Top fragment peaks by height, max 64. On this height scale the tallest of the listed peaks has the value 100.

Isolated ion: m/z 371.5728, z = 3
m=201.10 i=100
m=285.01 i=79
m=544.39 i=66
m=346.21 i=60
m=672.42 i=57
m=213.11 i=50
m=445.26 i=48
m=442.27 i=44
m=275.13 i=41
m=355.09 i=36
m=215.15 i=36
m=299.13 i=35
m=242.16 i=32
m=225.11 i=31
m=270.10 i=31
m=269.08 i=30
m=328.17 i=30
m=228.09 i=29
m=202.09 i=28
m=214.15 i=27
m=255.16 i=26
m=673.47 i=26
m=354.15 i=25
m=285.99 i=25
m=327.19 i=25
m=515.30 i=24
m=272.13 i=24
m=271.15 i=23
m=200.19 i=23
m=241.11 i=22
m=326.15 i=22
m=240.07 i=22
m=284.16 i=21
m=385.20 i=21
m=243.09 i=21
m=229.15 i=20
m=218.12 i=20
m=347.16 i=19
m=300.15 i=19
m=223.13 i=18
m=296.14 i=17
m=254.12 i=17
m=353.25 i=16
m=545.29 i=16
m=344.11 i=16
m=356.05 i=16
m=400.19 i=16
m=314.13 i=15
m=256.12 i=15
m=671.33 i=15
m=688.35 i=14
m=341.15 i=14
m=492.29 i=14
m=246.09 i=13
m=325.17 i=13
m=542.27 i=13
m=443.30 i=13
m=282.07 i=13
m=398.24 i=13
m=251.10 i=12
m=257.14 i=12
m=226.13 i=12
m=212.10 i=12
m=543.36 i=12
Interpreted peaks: {"b2": 213.11, "y2": 218.12, "y5(2+)": 223.13, "y7(3+)": 225.11, "y3": 275.13, "b5(2+)": 285.01, "b3": 328.17, "y4": 346.21, "y5": 445.26, "y6": 544.39, "y6 13C": 545.29, "y7": 672.42, "y7 13C": 673.47}
Candidate: VIDIKVVAGAK
Match probability: 0.99
Monoisotopic mass: 1111.6965 Da | Matched intensity: 32% | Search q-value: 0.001 | Organism: Homo sapiens | Neutral mass: 1111.697 Da | Residues the ladder does not order: V1-I2, A10-K11

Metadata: The material is from Homo sapiens. The enzyme used for digestion was trypsin. Spectra were recorded on LTQ Orbitrap using HCD fragmentation. Fragment masses are of low resolution, good to about 0.5 m/z.